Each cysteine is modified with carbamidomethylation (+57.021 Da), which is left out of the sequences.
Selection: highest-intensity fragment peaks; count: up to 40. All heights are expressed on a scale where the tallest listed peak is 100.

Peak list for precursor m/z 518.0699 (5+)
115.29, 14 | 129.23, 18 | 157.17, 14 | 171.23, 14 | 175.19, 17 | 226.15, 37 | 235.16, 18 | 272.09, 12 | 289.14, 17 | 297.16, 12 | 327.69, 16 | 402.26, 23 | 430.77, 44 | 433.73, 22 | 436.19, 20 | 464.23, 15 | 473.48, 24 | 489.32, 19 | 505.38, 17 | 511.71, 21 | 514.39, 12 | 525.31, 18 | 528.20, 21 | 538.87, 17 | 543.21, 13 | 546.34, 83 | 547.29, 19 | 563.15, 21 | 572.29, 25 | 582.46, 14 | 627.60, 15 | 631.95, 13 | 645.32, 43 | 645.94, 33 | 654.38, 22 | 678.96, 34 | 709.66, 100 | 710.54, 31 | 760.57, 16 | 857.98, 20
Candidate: VYKGAAHPHEAQQPQALDVGSLNR, high
Elemental formula: C112H176N36O35 | Monoisotopic mass: 2585.3099 Da | Intensity explained: 43% | Bonds covered: 8 of 23 | Species: Methylorubrum extorquens | Measured neutral mass: 2585.313 Da | Order not shown by the fragments: V1-Q12, P14-L17, D18-V19
Peak assignments: 157.17: y1-H2O, 175.19: y1, 235.16: a2, 289.14: y2, 402.26: y3, 430.77: b12+++, 489.32: y4, 546.34: y5, 547.29: y5 13C, 645.32: y6 or b12++, 709.66: b13++, 760.57: y7

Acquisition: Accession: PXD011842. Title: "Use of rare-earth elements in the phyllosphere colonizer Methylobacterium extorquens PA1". Sample origin: Methylorubrum extorquens PA1. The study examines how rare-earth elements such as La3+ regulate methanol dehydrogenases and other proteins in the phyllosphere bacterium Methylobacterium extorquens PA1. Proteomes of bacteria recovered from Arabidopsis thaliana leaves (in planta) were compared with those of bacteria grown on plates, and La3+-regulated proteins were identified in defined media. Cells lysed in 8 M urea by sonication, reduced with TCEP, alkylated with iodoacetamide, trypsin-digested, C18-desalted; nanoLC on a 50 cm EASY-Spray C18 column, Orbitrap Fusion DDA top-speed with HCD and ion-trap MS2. Digestion was done with trypsin. Fragmentation was carried out by HCD, with Orbitrap Fusion as the instrument. Low-resolution MS/MS; allow 0.5 m/z on fragment masses.